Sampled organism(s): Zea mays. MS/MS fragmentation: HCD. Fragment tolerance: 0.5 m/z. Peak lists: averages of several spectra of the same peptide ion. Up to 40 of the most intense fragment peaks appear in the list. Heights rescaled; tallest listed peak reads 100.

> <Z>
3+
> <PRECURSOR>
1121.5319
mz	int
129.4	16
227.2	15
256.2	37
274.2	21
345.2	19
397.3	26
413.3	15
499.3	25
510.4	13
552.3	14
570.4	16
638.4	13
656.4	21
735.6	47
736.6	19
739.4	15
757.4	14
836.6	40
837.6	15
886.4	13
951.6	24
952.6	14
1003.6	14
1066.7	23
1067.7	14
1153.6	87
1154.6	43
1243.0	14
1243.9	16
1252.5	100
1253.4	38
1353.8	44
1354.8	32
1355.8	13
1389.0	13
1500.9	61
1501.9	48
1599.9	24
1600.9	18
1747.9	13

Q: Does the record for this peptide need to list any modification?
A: None to report.

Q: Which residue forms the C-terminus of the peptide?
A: Lysine (K).

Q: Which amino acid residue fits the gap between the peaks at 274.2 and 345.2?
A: The difference is 71.0, which corresponds to alanine (A), residue mass 71.0.

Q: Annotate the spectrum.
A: 397.3: y3 +HLK, 510.4: y4 +L, 638.4: y5 +Q, 735.6: y6 +P, 836.6: y7 +T, 951.6: y8 +D, 1066.7: y9 +D, 1153.6: y10 +S, 1353.8: y12 +TV, 1500.9: y13 +F, 1599.9: y14 +V, 1252.5: y21++, 1389.0: y24++ +GSE, 274.2: b3 +SSV, 345.2: b4 +A, 499.3: b6-NH3, 570.4: b7-NH3, 736.6: y6 M+1, 837.6: y7 M+1, 952.6: y8 M+1, 1067.7: y9 M+1, 1154.6: y10 M+1, 1354.8: y12 M+1, 1501.9: y13 M+1, 1600.9: y14 M+1

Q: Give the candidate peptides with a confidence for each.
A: SSVANGAGSEPEWNETFVFTVSDDTPQLHLK (99%)